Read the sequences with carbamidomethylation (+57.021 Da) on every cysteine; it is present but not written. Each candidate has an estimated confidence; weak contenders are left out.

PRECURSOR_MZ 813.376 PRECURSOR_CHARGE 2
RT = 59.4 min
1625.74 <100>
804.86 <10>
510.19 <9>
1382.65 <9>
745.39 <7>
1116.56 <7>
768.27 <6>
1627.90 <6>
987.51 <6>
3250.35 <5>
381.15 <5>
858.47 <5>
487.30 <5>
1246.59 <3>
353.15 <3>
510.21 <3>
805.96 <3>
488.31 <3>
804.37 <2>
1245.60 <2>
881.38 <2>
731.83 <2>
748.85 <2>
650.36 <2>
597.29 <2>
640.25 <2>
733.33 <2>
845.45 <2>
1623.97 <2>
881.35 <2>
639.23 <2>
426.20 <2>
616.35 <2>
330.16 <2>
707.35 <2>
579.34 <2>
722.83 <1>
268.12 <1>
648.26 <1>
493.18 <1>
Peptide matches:
1. (ac)-SNHEEEIEELAQR	high, 99%
Modifications: acetylation on the N-terminus
Protein: Signal recognition particle subunit srp72 (srp72, O59787)
Location: 2-14
Residues whose order the peaks leave open: L10-R13
Identified fragments:
1625.74 <100> = prec
804.86 <10> = prec-NH3++
510.19 <9> = b4
1382.65 <9> = y11
745.39 <7> = y6
1116.56 <7> = y9
768.27 <6> = b6
1627.90 <6> = none
987.51 <6> = y8
3250.35 <5> = none
381.15 <5> = b3
858.47 <5> = y7
487.30 <5> = y4
1246.59 <3> = y10 13C
353.15 <3> = a3
510.21 <3> = none
805.96 <3> = none
488.31 <3> = none
804.37 <2> = prec-H2O++
1245.60 <2> = y10
881.38 <2> = none
731.83 <2> = none
748.85 <2> = y12++
650.36 <2> = none
597.29 <2> = none
640.25 <2> = none
733.33 <2> = none
845.45 <2> = none
1623.97 <2> = none
881.35 <2> = b7
639.23 <2> = b5
426.20 <2> = none
616.35 <2> = y5
330.16 <2> = none
707.35 <2> = none
579.34 <2> = none
722.83 <1> = none
268.12 <1> = none
648.26 <1> = none
493.18 <1> = none

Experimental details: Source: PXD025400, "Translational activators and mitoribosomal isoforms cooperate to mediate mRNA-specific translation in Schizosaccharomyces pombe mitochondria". This sample is of Schizosaccharomyces pombe 927 origin. Experimental condition: material: mitochondria; extract: anti-cMyc immunoprecipitate. Protein digestion was performed with trypsin. The instrument was timsTOF Pro.